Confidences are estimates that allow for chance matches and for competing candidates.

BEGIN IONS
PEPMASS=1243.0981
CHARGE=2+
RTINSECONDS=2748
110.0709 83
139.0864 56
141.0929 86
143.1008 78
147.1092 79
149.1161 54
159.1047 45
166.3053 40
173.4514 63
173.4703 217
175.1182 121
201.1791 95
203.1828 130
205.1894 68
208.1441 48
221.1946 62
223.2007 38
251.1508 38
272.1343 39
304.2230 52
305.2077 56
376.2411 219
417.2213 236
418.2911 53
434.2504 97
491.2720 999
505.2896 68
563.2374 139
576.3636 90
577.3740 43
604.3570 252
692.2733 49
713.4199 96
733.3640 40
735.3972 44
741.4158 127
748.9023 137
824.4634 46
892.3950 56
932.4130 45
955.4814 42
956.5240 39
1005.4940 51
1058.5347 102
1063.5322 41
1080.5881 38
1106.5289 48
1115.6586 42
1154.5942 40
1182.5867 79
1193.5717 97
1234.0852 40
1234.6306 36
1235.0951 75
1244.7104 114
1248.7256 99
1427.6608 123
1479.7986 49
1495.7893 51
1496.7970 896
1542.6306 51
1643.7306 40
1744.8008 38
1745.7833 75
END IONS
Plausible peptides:
  [+304.2054]-ADIHTTDSFSTLTVENC[+57.0215]NR | high
Modifications: an iTRAQ 8-plex tag on the N-terminus and carbamidomethylation on C17
Calculated mass: 2484.1858 Da
Share of listed intensity explained: 40%
Explained peaks: imm(H) (110.0709), y1 (175.1182), y2-NH3 (272.1343), b2 (491.2720), y4 (563.2374), a3 (576.3636), b3 (604.3570), y5 (692.2733), a4 (713.4199), b4 (741.4158), b5-H2O (824.4634), y7 (892.3950), y16-H2O++ (932.4130), y8 (1005.4940), b7 (1058.5347), y9 (1106.5289), y10 (1193.5717), precursor-H2O++ (1234.0852), y12 (1427.6608), y14 (1643.7306), y15 (1744.8008)

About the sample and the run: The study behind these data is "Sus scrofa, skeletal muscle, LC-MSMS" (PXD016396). Origin (species): Sus scrofa domesticus. Sample conditions: run type: fraction series; strain: Duroc x Landrace x Large White crossbred; material: longissimus dorsi skeletal muscle; multiplexed diets: control (1.31% lysine), lysine deficiency (0.83% lysine), lysine rescue, pooled reference; fraction: 12. enzyme=trypsin. Spectra from Orbitrap Fusion, fragmentation method HCD.